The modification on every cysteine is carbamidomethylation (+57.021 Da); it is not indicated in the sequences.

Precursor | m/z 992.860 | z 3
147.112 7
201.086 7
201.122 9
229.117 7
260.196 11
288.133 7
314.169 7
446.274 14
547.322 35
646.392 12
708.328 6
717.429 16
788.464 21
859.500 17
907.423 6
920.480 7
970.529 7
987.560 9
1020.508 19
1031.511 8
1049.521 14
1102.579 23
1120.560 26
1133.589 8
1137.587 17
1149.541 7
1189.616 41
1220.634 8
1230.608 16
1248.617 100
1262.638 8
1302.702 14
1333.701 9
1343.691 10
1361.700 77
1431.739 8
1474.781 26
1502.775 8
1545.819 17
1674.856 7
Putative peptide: EVLAQLHEEAQLLAELSDQAAAVTWLK
Match probability: 99%
Other candidates: none
Chemical formula: C133H214N34O43; Matched intensity: 88%; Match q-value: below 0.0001; Protein: Obscurin (Obscn, A2AAJ9); Position in protein: 713-739; Precursor neutral mass: 2975.558 Da; Order taken from the database: E1-V2, L3-E8
Labelled peaks:
- y1+, 147.11
- y2+, 260.20
- y3+, 446.27
- y4+, 547.32
- y5+, 646.39
- y6+, 717.43
- y7+, 788.46
- y8+, 859.50
- y9+, 987.56
- y10+, 1102.58
- y11+, 1189.62
- y12+, 1302.70
- y13+, 1431.74
- y14+, 1502.78
- b2+, 229.12
- b8+, 920.48
- b9+, 1049.52
- b10+, 1120.56
- b11+, 1248.62
- b12+, 1361.70
- b13+, 1474.78
- b14+, 1545.82
- b15+, 1674.86
- y9-NH3+, 970.53
- b9-H2O+, 1031.51
- b11-H2O+, 1230.61
- b12-H2O+, 1343.69
- a2+, 201.12
- a12+, 1333.70
- EA internal, 201.09
- TW internal, 288.13
- LAE internal, 314.17

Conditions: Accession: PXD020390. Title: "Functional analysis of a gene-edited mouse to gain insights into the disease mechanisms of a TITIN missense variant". Organism: Mus musculus. Sample details: material: heart. Proteolytic enzyme: trypsin. Measured on Q Exactive.